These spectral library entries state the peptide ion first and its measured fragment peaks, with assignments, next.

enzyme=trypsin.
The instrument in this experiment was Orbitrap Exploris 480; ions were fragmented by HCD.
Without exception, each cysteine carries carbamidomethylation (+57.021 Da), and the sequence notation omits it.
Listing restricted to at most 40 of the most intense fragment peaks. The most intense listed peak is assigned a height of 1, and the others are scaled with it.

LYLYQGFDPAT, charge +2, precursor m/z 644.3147
277.154 1.000 <b2>; 249.159 0.956 <a2>; 136.075 0.774 <Imm-Y>; 288.155 0.494 <y3>; 120.065 0.492 <y1>; 270.145 0.401 <y3-H2O>
169.097 0.354 <int PA>; 120.081 0.315 <Imm-F>; 390.238 0.308 <b3>; 448.181 0.263 <int QGFD>; 292.128 0.253 <int YQ>; 141.102 0.213 <int PA-CO>
173.092 0.201 <y2-H2O>; 611.248 0.196; 1000.475 0.165 <b8>; 200.139 0.157; 284.124 0.136 <int DPA>; 213.087 0.136 <int DP>
405.212 0.127 <int LYQ>; 430.172 0.122; 724.329 0.120; 431.155 0.114; 175.119 0.104; 320.124 0.101 <int GFD>
681.363 0.096 <b5>; 385.173 0.092 <y4-H2O>; 349.150 0.084 <int YQG>; 594.218 0.081; 147.112 0.079; 403.183 0.077 <y4>
185.092 0.075 <int DP-CO>; 627.326 0.074; 288.136 0.073; 205.097 0.072 <int GF>; 191.102 0.072 <y2>; 129.102 0.071
347.192 0.068; 181.097 0.067; 738.382 0.066 <b6>; 589.262 0.064 <y6-H2O>
Assignment confidence: 99%